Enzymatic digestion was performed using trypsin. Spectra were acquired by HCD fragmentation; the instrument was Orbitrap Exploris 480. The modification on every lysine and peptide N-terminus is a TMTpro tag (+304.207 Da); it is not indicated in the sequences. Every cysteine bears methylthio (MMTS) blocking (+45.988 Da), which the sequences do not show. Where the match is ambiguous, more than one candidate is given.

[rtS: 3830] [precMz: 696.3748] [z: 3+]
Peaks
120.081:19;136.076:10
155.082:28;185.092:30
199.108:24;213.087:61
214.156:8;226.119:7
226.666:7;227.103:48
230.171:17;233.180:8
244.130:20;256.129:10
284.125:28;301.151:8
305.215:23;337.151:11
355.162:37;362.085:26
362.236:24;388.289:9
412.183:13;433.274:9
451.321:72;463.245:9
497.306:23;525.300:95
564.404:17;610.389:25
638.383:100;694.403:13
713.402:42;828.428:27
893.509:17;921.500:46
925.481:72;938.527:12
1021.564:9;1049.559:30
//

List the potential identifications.
GYLGPEQLPDCLK
Probability correct: 99%

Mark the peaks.
451.321 (y1 +K) | 564.404 (y2 +L) | 713.402 (y3 +C) | 828.428 (y4 +D) | 925.481 (y5 +P) | 463.245 (y5^2+) | 362.236 (b1 +G) | 525.300 (b2 +Y) | 638.383 (b3 +L) | 921.500 (b6 +GPE) | 1049.559 (b7 +Q) | 497.306 (a2) | 610.389 (a3) | 893.509 (a6) | 1021.564 (a7) | 155.082 (int. GP) | 185.092 (int. PD-CO) | 199.108 (int. PE-CO) | 213.087 (int. PD) | 227.103 (int. PE) | 284.125 (int. GPE) | 337.151 (int. PEQ-H2O) | 355.162 (int. PEQ) | 362.085 (int. PDC) | 412.183 (int. GPEQ) | 136.076 (Y immonium) | 305.215 (tag ion)

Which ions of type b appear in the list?
b1, b2, b3, b6 and b7.

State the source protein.
Malate dehydrogenase, mitochondrial (MDH2, P40926), residues 79 to 91.